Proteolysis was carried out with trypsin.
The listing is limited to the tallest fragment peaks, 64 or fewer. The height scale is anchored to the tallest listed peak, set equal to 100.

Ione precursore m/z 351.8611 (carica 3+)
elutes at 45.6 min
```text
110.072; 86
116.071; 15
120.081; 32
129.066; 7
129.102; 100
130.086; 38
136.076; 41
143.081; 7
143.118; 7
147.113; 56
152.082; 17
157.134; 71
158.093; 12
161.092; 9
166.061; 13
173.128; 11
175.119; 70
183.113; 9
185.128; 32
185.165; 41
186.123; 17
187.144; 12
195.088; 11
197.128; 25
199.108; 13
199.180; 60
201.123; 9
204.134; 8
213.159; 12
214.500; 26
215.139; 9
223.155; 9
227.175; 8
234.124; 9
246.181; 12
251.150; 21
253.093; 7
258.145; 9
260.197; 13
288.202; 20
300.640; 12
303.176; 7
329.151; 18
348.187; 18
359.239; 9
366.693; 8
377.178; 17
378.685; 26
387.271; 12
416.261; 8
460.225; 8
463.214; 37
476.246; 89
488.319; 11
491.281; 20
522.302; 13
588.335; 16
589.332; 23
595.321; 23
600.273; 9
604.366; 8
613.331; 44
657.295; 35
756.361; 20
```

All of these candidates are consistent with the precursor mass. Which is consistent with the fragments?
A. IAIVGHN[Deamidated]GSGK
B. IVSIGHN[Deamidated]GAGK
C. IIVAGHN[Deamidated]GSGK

Candidate A.

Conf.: 99%
Fragment matches:
147.113 y1+ +K
204.134 y2+ +G
348.187 y4+ +GS
463.214 y5+ +N[Deamidated]
600.273 y6+ +H
300.640 y6++
657.295 y7+ +G
329.151 y7++
756.361 y8+ +V
378.685 y8++
185.128 b2+ +IA
129.102 y1-H2O+
130.086 y1-NH3+
186.123 y2-H2O+
157.134 a2+
110.072 imm(H)